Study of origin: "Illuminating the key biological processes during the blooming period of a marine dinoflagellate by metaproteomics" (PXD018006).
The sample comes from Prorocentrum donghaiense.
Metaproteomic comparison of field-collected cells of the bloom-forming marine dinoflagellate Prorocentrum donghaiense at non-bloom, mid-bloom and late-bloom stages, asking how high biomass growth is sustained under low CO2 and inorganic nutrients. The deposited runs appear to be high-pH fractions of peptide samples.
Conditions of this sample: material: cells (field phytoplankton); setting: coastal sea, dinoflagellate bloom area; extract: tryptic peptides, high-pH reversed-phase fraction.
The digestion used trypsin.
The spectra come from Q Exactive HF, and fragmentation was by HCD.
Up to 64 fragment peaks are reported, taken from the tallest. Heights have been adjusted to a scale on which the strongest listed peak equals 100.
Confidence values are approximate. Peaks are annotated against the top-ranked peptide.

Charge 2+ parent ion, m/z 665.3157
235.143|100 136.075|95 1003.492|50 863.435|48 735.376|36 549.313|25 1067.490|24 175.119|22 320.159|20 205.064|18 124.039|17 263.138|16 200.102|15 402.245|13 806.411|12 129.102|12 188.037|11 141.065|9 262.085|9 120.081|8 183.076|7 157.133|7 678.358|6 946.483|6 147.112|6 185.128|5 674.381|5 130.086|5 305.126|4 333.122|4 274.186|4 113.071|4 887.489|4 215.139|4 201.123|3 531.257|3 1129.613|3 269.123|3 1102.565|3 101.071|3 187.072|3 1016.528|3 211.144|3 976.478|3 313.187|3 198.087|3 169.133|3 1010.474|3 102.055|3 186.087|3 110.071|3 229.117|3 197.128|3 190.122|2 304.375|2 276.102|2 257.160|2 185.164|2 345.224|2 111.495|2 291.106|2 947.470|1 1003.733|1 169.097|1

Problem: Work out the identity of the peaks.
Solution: 175.119 is y1 +R | 274.186 is y2 +V | 345.224 is y3 +A | 402.245 is y4 +G | 549.313 is y5 +F | 678.358 is y6 +E | 735.376 is y7 +G | 806.411 is y8 +A | 863.435 is y9 +G | 1010.474 is y10 +M[+15.9949] | 1067.490 is y11 +G | 263.138 is b2 +YV | 320.159 is b3 +G | 257.160 is y2-NH3 | 1003.492 is y11-CH4SO | 1102.565 is y12-CH4SO | 531.257 is b6-CH4SO | 235.143 is a2 | 186.087 is int GAG | 187.072 is int GE | 205.064 is int GM[+15.9949] | 262.085 is int GM[+15.9949]G | 276.102 is int M[+15.9949]GA | 333.122 is int GM[+15.9949]GA | 102.055 is immonium E | 120.081 is immonium F | 136.075 is immonium Y

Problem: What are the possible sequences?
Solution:
1) YVGM[+15.9949]GAGEFGAVR	0.99

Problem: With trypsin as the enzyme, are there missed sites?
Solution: Missed cleavages: none.

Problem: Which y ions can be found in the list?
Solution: y1, y2, y3, y4, y5, y6, y7, y8, y9, y10 and y11.

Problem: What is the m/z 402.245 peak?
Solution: Peak at m/z 402.245, assigned y4: the last 4 residues (GAVR), charge 1+.